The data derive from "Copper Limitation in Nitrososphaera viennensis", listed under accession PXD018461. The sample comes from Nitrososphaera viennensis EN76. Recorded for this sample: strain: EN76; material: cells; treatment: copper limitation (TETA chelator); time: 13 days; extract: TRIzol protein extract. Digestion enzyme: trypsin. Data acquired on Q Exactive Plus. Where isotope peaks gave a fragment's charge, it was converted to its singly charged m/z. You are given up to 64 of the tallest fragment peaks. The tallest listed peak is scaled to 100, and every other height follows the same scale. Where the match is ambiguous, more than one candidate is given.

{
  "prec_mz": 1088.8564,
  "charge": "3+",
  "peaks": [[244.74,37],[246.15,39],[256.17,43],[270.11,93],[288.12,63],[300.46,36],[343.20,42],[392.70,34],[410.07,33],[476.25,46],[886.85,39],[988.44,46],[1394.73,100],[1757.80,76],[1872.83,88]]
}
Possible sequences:
- ALASESEANFFIINGPEIMNKYYGETEAR (prob. 0.60)
- something unlisted (prob. 0.40)
Precursor neutral mass: 3263.547 Da
Identified fragments: internal ASE-H2O 270.11, y15 1757.80, internal ASE 288.12, y4 476.25, y8 988.44, b3 256.17, b4 343.20, y2 246.15